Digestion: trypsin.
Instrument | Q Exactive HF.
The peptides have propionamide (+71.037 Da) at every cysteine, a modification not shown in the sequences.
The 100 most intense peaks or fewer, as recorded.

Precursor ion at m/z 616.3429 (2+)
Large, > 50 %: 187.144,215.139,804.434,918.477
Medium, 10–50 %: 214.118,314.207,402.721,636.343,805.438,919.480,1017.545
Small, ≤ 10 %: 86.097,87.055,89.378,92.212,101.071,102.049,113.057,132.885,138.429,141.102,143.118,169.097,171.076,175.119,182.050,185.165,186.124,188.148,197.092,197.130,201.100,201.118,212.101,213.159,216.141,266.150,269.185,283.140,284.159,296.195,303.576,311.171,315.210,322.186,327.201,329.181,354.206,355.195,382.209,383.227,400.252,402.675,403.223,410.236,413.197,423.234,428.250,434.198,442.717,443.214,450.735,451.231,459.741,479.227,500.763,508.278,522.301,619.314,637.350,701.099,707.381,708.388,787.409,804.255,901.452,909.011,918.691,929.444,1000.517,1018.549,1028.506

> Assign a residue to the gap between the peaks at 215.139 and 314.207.
The difference is 99.068, which corresponds to valine (V), residue mass 99.068.

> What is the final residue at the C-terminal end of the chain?
Arginine, symbol R.

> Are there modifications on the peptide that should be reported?
No modifications to list.

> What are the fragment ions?
175.119 y1, 322.186 y2, 423.234 y3, 522.301 y4, 636.343 y5, 707.381 y6, 804.434 y7, 402.721 y7++, 918.477 y8, 459.741 y8++, 1017.545 y9, 215.139 b2, 314.207 b3, 428.250 b4, 619.314 y5-NH3, 787.409 y7-NH3, 901.452 y8-NH3, 450.735 y8-H2O++, 451.231 y8-NH3++, 1000.517 y9-NH3, 500.763 y9-NH3++, 197.130 b2-H2O, 296.195 b3-H2O, 410.236 b4-H2O, 508.278 b5-NH3, 187.144 a2, 400.252 a4, 141.102 int. PA-CO, 169.097 int. PA, 185.165 int. LV-CO, 186.124 int. VN-CO, 212.101 int. NP, 213.159 int. LV, 214.118 int. VN, 283.140 int. NPA, 311.171 int. VNP, 327.201 int. LVN, 382.209 int. VNPA, 86.097 Imm-L/I, 87.055 Imm-N, 188.148 a2 isotope, 216.141 b2 isotope, 315.210 b3 isotope, 403.223 y7++ isotope, 637.350 y5 isotope, 708.388 y6 isotope, 805.438 y7 isotope, 919.480 y8 isotope, 1018.549 y9 isotope

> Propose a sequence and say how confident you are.
- TLVNPANVTFR, 99%

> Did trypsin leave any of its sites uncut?
No, none.